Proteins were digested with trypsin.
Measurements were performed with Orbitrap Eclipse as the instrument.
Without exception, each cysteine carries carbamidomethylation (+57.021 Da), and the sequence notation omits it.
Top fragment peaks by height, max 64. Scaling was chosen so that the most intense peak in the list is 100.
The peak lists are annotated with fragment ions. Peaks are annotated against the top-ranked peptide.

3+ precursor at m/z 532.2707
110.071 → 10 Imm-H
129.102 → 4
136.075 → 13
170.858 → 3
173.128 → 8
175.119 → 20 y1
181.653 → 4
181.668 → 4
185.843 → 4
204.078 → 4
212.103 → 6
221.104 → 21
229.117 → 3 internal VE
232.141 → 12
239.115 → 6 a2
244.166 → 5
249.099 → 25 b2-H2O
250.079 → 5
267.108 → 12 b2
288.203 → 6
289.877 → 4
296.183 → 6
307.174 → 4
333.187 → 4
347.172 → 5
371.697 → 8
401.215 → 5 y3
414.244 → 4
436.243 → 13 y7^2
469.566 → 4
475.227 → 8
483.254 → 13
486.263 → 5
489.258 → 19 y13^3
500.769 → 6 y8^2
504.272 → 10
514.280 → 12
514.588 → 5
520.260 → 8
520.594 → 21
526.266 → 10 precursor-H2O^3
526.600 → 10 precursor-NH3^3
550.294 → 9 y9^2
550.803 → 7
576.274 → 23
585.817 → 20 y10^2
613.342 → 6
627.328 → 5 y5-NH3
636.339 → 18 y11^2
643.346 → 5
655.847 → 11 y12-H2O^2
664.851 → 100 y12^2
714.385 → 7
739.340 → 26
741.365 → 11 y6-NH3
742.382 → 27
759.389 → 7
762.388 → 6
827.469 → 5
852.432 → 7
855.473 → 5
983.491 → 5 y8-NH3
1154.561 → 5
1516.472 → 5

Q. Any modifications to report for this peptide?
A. Nope.

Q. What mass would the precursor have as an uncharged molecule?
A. Neutral mass = 3 × (m/z − 1.00728) = 1593.790 Da.

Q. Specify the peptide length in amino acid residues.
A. The peptide is 14 residues long.

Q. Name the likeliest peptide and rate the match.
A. EHGTAVEINSRPER [99%]